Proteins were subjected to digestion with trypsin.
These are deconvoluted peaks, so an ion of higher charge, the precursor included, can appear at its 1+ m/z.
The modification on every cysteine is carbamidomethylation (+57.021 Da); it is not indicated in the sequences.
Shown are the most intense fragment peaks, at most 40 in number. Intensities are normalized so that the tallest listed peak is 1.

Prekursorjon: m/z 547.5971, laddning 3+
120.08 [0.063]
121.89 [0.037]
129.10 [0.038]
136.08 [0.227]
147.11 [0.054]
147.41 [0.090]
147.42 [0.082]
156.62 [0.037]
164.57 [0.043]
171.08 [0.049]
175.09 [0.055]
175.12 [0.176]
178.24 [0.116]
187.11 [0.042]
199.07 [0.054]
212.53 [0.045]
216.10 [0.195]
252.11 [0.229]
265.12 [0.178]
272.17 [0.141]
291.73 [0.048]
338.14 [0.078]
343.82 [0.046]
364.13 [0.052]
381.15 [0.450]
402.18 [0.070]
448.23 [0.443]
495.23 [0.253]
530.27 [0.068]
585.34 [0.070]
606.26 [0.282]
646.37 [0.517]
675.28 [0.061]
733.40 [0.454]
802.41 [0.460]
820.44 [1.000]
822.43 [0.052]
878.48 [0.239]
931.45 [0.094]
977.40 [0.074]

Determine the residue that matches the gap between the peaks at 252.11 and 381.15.
Difference 129.04, in line with glutamate (E) (residue mass 129.04).

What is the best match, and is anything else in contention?
1. NHEPQSQSSVVSWR [99%]

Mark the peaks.
y1 = 175.12, y3 = 448.23, y5 = 646.37, y6 = 733.40, y7 = 820.44, b2 = 252.11, b3 = 381.15, b5 = 606.26, y4-NH3 = 530.27, b3-NH3 = 364.13, b6-H2O = 675.28, b6-H2O++ = 338.14, b7-H2O++ = 402.18, b9-H2O = 977.40, internal SV = 187.11, internal QS = 216.10

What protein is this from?
TBC1 domain family member 14-like (LOC113497856, A0A7E5VYJ8, Trichoplusia ni), residues 159 to 172.

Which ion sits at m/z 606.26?
The peak at m/z 606.26 is assigned to b5, which represents the first 5 residues (NHEPQ), charge 1+.